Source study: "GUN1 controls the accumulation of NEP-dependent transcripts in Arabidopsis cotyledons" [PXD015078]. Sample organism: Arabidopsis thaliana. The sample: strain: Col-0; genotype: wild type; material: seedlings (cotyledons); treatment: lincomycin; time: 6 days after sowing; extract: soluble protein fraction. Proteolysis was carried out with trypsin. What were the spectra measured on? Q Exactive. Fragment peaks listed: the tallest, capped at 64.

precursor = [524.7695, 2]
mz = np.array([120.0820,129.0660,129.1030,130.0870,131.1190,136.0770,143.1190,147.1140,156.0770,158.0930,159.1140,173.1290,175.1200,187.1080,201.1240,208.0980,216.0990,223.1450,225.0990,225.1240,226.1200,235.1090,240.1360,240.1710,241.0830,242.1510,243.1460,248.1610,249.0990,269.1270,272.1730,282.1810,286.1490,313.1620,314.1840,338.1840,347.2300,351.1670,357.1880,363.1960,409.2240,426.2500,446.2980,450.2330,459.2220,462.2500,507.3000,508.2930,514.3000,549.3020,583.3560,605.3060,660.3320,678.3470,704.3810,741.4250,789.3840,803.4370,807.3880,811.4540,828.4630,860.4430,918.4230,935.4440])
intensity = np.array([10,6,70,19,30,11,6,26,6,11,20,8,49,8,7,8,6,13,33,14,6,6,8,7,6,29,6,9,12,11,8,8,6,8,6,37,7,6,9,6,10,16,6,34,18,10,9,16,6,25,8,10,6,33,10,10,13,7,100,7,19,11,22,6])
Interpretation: LQEEVSSTR
Assignment confidence: 0.99
Also possible: n/a
Mods: none
Elemental formula: C42H73N13O18
Theoretical neutral mass: 1047.5197 Da
Explained intensity: 37%
Cleavages seen: 6 of 8
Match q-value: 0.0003
Measured neutral mass: 1047.524 Da
Explained peaks: 175.1200 [y1], 450.2330 [y4], 549.3020 [y5], 678.3470 [y6], 807.3880 [y7], 935.4440 [y8], 242.1510 [b2], 158.0930 [y1-NH3], 660.3320 [y6-H2O], 789.3840 [y7-H2O], 918.4230 [y8-NH3], 459.2220 [y8-H2O^2+], 225.1240 [b2-NH3]